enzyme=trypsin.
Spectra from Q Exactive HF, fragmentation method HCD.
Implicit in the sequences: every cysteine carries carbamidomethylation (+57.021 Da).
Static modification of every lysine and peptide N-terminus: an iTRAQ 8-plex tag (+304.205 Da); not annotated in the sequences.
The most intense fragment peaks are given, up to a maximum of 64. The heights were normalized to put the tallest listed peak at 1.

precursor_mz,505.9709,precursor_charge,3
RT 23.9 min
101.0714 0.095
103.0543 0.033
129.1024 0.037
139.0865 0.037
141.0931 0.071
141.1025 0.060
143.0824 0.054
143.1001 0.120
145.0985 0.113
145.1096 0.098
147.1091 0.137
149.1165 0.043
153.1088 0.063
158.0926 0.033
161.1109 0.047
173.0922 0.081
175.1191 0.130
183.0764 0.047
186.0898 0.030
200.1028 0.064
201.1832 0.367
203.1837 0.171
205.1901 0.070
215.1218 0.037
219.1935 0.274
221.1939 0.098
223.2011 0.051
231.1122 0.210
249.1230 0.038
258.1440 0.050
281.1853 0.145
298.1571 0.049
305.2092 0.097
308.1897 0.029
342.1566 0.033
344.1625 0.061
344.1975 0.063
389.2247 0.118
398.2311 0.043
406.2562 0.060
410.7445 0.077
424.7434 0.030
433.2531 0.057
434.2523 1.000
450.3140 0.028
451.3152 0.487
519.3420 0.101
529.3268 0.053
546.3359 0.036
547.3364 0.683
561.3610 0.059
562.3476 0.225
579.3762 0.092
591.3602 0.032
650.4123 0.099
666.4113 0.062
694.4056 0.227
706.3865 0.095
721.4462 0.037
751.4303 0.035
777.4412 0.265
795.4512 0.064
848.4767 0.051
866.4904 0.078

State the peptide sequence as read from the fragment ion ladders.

The uncharged mass of the precursor at m/z 505.9709 (3+) is 1514.891 Da.

y fragments, read from the C-terminus, starting with one water and one proton (19.018):
y1 451.3152: +432.2974 = K(+304.21)
y2 579.3762: +128.0610 = Q
y3 650.4123: +71.0361 = A
y4 721.4462: +71.0339 = A
Taking the last y ion from MH+ leaves 794.45 = a gap of unknown composition

b ladder, starting at 1.007 for a proton, read from the N-terminus:
b1 434.2523: +433.2450 = E with the terminal +304.21
b2 547.3364: +113.0841 = L/I
b3 694.4056: +147.0692 = F
b4 795.4512: +101.0456 = T
b5 866.4904: +71.0392 = A
From the last b ion to the whole peptide (MH+, less water): 631.40 = a gap of unknown composition

The match is EIFTAAQK (calculated mass 1514.892 Da). Note that the steps do not separate L from I.

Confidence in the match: 99%
Fragment assignments: 101.0714 is immonium Q | 143.0824 is internal-AA | 173.0922 is internal-TA | 200.1028 is internal-AQ | 231.1122 is internal-FT-H2O | 249.1230 is internal-FT | 305.2092 is tag ion | 406.2562 is a1 | 434.2523 is b1 | 451.3152 is y1 | 519.3420 is a2 | 529.3268 is b2-H2O | 547.3364 is b2 | 561.3610 is y2-H2O | 562.3476 is y2-NH3 | 579.3762 is y2 | 650.4123 is y3 | 666.4113 is a3 | 694.4056 is b3 | 721.4462 is y4 | 777.4412 is b4-H2O | 795.4512 is b4 | 848.4767 is b5-H2O | 866.4904 is b5